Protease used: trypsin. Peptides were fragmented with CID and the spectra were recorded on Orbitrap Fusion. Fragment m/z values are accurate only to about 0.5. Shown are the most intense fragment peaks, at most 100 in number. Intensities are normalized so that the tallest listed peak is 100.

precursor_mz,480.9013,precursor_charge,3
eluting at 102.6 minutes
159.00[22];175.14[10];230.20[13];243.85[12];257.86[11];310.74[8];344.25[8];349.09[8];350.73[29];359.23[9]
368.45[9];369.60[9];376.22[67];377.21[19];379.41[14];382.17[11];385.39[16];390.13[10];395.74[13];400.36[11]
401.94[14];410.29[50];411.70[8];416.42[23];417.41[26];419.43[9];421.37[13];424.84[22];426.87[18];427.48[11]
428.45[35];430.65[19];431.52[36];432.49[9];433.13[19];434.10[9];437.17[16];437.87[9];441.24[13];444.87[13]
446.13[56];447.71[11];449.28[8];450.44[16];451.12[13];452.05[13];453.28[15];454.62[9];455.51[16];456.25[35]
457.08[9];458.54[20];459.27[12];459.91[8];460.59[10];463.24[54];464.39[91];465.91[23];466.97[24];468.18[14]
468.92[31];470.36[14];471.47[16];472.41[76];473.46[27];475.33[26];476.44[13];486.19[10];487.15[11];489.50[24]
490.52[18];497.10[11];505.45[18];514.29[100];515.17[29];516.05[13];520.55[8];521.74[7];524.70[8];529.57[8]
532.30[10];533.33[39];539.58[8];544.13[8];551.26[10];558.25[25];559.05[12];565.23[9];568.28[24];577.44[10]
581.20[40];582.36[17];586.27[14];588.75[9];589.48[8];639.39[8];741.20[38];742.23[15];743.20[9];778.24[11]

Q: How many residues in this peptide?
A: It contains 8 residues.

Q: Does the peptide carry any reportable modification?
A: Yes, report a TMT 6/10/11-plex tag on the N-terminus, carbamidomethylation on C4 and carbamidomethylation on C5.

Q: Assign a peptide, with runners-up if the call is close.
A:
- (tmt)-FHWC(cam)C(cam)FVR | 0.90

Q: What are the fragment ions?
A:
mz,ion
159.00,W immonium
175.14,y1+
349.09,a1+
430.65,b4++
464.39,y6++
486.19,a2+
514.29,b2+
515.17,b2+ isotope
581.20,y4+
582.36,y4+ isotope
741.20,y5+
742.23,y5+ isotope

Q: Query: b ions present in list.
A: b2 and b4.